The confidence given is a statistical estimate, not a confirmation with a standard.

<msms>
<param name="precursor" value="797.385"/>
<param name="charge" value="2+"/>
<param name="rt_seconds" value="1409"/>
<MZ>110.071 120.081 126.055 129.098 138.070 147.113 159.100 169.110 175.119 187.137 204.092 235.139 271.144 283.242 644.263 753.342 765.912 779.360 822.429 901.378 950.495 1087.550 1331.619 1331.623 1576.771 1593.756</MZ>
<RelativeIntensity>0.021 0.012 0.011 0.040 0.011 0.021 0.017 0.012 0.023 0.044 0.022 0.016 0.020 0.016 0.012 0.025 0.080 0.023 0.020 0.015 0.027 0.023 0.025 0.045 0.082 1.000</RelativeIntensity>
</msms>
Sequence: YVDEHQELYIER 90%
PTMs: none
Chemical formula: C71H104N18O24
Theoretical neutral mass: 1592.7471 Da
Explained intensity: 72%
Protein match: Cytosolic non-specific dipeptidase (AOXY_G5320, A0AAD8GDY2)
Neutral mass: 1592.755 Da
Fragment annotation: 175.119 y1 | 822.429 y6 | 950.495 y7 | 1087.550 y8 | 1331.623 y10 | 644.263 b5 | 901.378 b7 | 235.139 a2 | 1593.756 p | 110.071 Imm-H

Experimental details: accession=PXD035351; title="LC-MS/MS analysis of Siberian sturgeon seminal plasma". The analysed material came from Acipenser baerii. The sample: material: seminal plasma; treatment: LH-RH injection. Enzyme: trypsin. Instrument used: Orbitrap Exploris 480.